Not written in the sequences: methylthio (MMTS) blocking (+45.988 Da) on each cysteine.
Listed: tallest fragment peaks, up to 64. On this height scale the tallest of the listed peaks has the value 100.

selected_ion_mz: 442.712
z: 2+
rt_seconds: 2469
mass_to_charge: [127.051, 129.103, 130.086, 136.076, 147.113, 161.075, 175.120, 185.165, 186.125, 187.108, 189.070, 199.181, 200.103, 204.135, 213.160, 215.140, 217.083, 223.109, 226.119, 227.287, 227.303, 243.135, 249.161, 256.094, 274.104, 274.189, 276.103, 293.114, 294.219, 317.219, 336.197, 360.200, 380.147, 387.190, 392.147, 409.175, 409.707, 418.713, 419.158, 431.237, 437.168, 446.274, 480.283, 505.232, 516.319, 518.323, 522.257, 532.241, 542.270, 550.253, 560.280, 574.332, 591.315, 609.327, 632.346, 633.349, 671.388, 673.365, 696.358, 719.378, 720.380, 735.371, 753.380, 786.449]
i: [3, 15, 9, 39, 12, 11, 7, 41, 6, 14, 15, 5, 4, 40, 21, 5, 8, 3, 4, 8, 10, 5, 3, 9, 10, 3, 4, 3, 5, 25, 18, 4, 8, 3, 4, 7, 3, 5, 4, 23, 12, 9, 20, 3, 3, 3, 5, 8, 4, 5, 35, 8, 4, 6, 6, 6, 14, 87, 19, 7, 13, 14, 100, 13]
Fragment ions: 147.113 -> y1+; 204.135 -> y2+; 317.219 -> y3+; 480.283 -> y4+; 609.327 -> y5+; 696.358 -> y6+; 753.380 -> y7+; 189.070 -> b2+; 276.103 -> b3+; 129.103 -> y1-H2O+; 130.086 -> y1-NH3+; 186.125 -> y2-H2O+; 187.108 -> y2-NH3+; 591.315 -> y5-H2O+; 735.371 -> y7-H2O+; 161.075 -> a2+; 217.083 -> int SE; 256.094 -> int GSE-H2O; 274.104 -> int GSE; 293.114 -> int EY; 380.147 -> int SEY; 437.168 -> int GSEY; 136.076 -> imm Y
Peptide: MGSEYLGK, secure
Formula: C38H61N9O13S; Intensity explained: 49%; Cleavages seen: 7 of 7; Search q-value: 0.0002; Measured neutral mass: 883.409 Da; Order not shown by the fragments: none

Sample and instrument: Sample organism: Arabidopsis thaliana. Sample conditions: strain: Col-0; material: seedlings, 7-day-old; extract: streptavidin pull-down of biotinylated proteins, on-bead trypsin digest. enzyme=trypsin. Precursors were fragmented using HCD; instrument: Orbitrap Exploris 480.